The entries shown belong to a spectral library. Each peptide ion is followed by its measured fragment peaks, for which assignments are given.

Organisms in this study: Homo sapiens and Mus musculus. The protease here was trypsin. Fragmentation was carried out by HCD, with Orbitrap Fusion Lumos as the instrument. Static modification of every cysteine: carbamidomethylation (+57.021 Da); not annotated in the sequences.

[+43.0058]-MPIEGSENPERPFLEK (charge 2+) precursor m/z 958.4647
147.113: 7% = y1+
147.978: 2%
147.987: 2%
147.997: 5%
148.007: 3%
148.016: 3%
175.053: 7% = b1+
178.280: 7%
183.149: 20%
201.105: 2%
211.144: 11%
227.085: 2%
255.080: 2%
258.145: 6% = y2-H2O+
272.107: 10% = b2+
276.155: 8% = y2+
340.187: 20% = int(PIE)
342.185: 7%
357.196: 2% = a3+
368.164: 3%
385.191: 2% = b3+
389.240: 4% = y3+
397.208: 5% = int(PIEG)
471.227: 5%
484.240: 3% = int(PIEGS)
497.207: 2%
595.272: 4%
613.282: 5% = int(PIEGSE)
633.361: 16% = y5+
639.343: 4%
668.020: 4%
668.353: 10%
668.689: 3%
699.331: 2%
701.852: 6% = y12++
727.326: 8%
734.368: 3%
766.373: 6% = y13++
766.874: 10% = y13++ M+1
771.919: 16%
782.383: 3%
789.461: 8% = y6+
798.389: 3%
798.891: 8%
822.916: 3% = y14++
827.439: 2%
858.367: 2%
862.435: 3% = y15-H2O++
862.936: 12% = y15-NH3++
864.410: 3%
869.450: 2%
871.441: 52% = y15++
871.943: 100% = y15++ M+1
887.460: 3%
909.480: 3%
928.459: 7%
936.961: 22%
937.463: 64%
941.443: 2%
949.951: 11% = p-NH3++
950.453: 27%
953.418: 2%
998.536: 3% = y8-NH3+
1015.557: 30% = y8+
1109.524: 4%
1110.525: 4%
1112.577: 3% = y9-NH3+
1129.599: 13% = y9+
1240.567: 3%
1241.574: 4%
1256.585: 2%
1257.594: 3%
1258.644: 6% = y10+
1264.668: 2%
1266.543: 2% = b11-NH3+
1274.602: 2%
1283.569: 3% = b11+
1284.572: 4% = b11+ M+1
1345.675: 6% = y11+
1346.677: 8% = y11+ M+1
1385.667: 4% = y12-NH3+
1386.646: 3%
1402.695: 29% = y12+
1403.696: 38% = y12+ M+1
1467.727: 4%
1513.724: 3% = y13-H2O+
1514.729: 8%
1531.738: 24% = y13+
1532.741: 32% = y13+ M+1
1595.770: 2%
1596.768: 3%
1598.776: 2%
1641.774: 2%
1644.819: 6% = y14+
1645.822: 8% = y14+ M+1
1727.813: 2%
1741.865: 3% = y15+
1742.875: 5% = y15+ M+1
1753.790: 2%
1770.817: 4%
Certainty: 85%

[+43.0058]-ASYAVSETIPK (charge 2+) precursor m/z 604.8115
143.118: 2%
147.113: 11% = y1+
159.076: 4%
173.128: 2%
174.087: 4% = a2+
178.272: 2%
178.282: 6%
181.134: 3%
183.149: 3% = int(IP-CO)
184.072: 3% = b2-H2O+
185.165: 3%
202.082: 14% = b2+
205.098: 2%
207.113: 7% = int(YA-CO)
211.145: 2% = int(IP)
215.139: 3% = int(TI)
223.108: 16% = int(SY-CO)
226.155: 12% = y2-H2O+
235.108: 8% = int(YA)
244.166: 100% = y2+
248.161: 7%
251.103: 7% = int(SY)
258.145: 3% = int(AVS)
276.135: 2%
279.146: 3%
286.140: 2%
300.119: 5% = int(SET-H2O)
304.130: 8% = int(SYA-H2O)
307.141: 3%
308.172: 2%
318.130: 5% = int(SET)
319.140: 12%
322.140: 11% = int(SYA)
337.151: 11% = a3+
347.136: 45% = b3-H2O+
357.250: 13% = y3+
365.146: 44% = b3+
378.178: 5%
393.178: 5%
395.194: 2%
399.188: 6%
413.204: 6%
417.199: 5% = int(VSET)
418.173: 3% = b4-H2O+
419.156: 2%
421.209: 3% = int(SYAV)
431.214: 2% = int(SETI)
436.183: 66% = b4+
439.256: 3%
456.267: 2%
458.298: 8% = y4+
470.225: 5%
479.734: 2%
484.241: 3%
488.236: 4%
502.288: 2%
504.275: 2% = y9++
512.272: 6%
513.299: 3%
530.284: 5%
535.252: 27% = b5+
537.778: 4%
548.624: 4%
565.299: 5%
566.775: 2%
574.304: 5%
583.310: 9%
587.340: 11% = y5+
601.320: 5%
619.277: 3%
622.284: 5% = b6+
641.680: 2%
652.322: 2%
656.359: 2% = y6-H2O+
674.372: 78% = y6+
686.407: 4%
697.398: 2%
698.855: 2%
702.308: 3%
720.321: 4%
728.837: 6%
729.817: 3%
735.420: 3%
746.375: 2%
753.904: 4%
773.441: 84% = y7+
776.386: 2%
778.433: 2%
785.383: 2%
789.383: 3%
810.483: 2%
822.433: 2%
826.467: 3% = y8-H2O+
833.408: 2%
834.364: 6% = b8-H2O+
844.478: 90% = y8+
967.437: 3%
1007.541: 19% = y9+
1025.589: 4%
1094.573: 22% = y10+
Certainty: 85%

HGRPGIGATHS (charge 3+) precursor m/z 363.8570
147.076: 7%
147.113: 16%
156.077: 22%
166.061: 4%
167.092: 5% = a2+
172.108: 4%
176.098: 7% = b3++
178.276: 23%
178.286: 4%
195.088: 10% = b2+
197.103: 10%
211.119: 5% = int(TH-CO)
214.130: 9% = int(GR)
225.098: 27% = y2-H2O+
227.150: 5%
234.124: 7%
235.118: 5%
239.114: 14% = int(TH)
243.109: 29% = y2+
251.150: 10%
260.197: 10%
275.125: 5%
277.140: 6%
286.145: 9%
295.680: 33%
304.836: 4%
307.168: 11%
309.677: 5% = b6++
313.507: 4%
314.182: 7%
319.511: 18%
326.147: 4% = y3-H2O+
328.841: 8%
334.162: 11% = b3-NH3+
334.846: 8%
336.017: 6%
338.188: 42% = b7++
339.176: 5%
342.688: 5%
344.157: 7% = y3+
351.189: 7% = b3+
357.853: 22% = p-H2O+++
359.709: 52%
367.171: 4% = int(GATH)
373.706: 100% = b8++
388.219: 8%
398.190: 5%
401.229: 5%
401.721: 20%
402.217: 30%
410.233: 31%
415.225: 58% = b9-H2O++
423.739: 7%
424.231: 56% = b9++
433.236: 9%
434.223: 5%
435.542: 4%
440.887: 10%
445.734: 7%
453.293: 9%
454.205: 8% = y5-H2O+
454.262: 6%
454.590: 5%
467.746: 31% = y10-H2O++
472.216: 16% = y5+
476.272: 6%
476.751: 20% = y10++
479.006: 5%
479.257: 11%
481.288: 14%
488.237: 19% = b5-NH3+
491.271: 6%
491.606: 10%
496.947: 19%
507.273: 4%
511.028: 8%
511.280: 7%
514.950: 7%
520.626: 19%
538.309: 8%
552.364: 7%
571.284: 5%
581.353: 11%
589.317: 7%
590.354: 7%
609.346: 15%
610.337: 5%
627.357: 30%
658.341: 6% = b7-NH3+
666.362: 5%
666.411: 5%
675.368: 26% = b7+
682.400: 25%
692.384: 20%
709.412: 6%
710.394: 29%
718.410: 28% = a8+
746.405: 51% = b8+
819.459: 6%
829.443: 7% = b9-H2O+
Certainty: 99%

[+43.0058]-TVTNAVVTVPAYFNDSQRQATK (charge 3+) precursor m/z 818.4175
145.061: 3% = b1+
147.113: 3% = y1+
169.097: 4% = int(PA)
169.525: 4%
169.636: 3%
171.113: 3% = int(AV)
173.128: 14% = int(VT-CO)
178.273: 3%
178.283: 4%
183.113: 6% = int(VT-H2O)
199.144: 4% = int(VV)
201.123: 11% = int(VT)
216.098: 9% = int(TN)
226.119: 35% = b2-H2O+
244.129: 5% = b2+
248.161: 4% = y2+
282.182: 14% = int(VVT-H2O)
284.161: 4%
285.156: 8% = int(NAV)
287.135: 15% = int(TNA)
297.156: 4% = int(VTN-H2O)
300.192: 10% = int(VVT)
314.135: 3%
315.167: 3% = int(VTN)
327.167: 16% = b3-H2O+
332.161: 4% = int(PAY)
341.182: 9%
345.177: 13% = b3+
353.219: 7%
358.209: 3%
368.193: 3%
369.177: 4%
371.229: 4% = int(AVVT)
381.250: 6%
386.204: 11% = int(VTNA)
440.251: 4%
441.210: 12% = b4-H2O+
450.235: 3%
452.287: 5%
459.220: 10% = b4+
467.262: 6%
469.242: 3%
485.272: 6%
487.252: 9%
513.231: 5% = b5-NH3+
530.258: 67% = b5+
541.299: 3%
551.283: 2%
566.331: 4%
568.310: 4%
603.357: 3% = y5+
612.300: 3% = b6-NH3+
629.326: 9% = b6+
679.329: 7% = y11++
690.322: 3%
708.300: 3% = int(PAYFND)
714.853: 4% = y12++
754.368: 5% = y13-H2O++
754.865: 9% = y13-NH3++
763.374: 100% = y13++
812.908: 17% = y14++
813.410: 19% = y14++ M+1
863.431: 26% = y15++
863.933: 34% = y15++ M+1
899.938: 3%
900.439: 4%
912.966: 57% = y16++
933.475: 4% = y8+
962.500: 25% = y17++
998.019: 9% = y18++
1005.042: 3%
1047.518: 11% = y9+
1048.174: 3%
1055.038: 6% = y19++
1055.542: 8% = y19++ M+1
1062.556: 3%
1085.866: 3%
1097.552: 4%
1104.520: 3%
1105.561: 5% = y20++
1106.064: 7% = y20++ M+1
1169.041: 4%
1184.116: 5%
1184.618: 8%
1194.585: 14% = y10+
1241.639: 3%
1276.086: 3%
1278.588: 3%
1357.649: 9% = y11+
1379.638: 3%
1397.646: 3%
1398.645: 4%
1428.685: 6% = y12+
1507.729: 4% = y13-H2O+
1508.719: 7% = y13-NH3+
1525.738: 97% = y13+
1624.805: 4% = y14+
1625.809: 5% = y14+ M+1
1725.853: 7% = y15+
1824.922: 2% = y16+
Certainty: 90%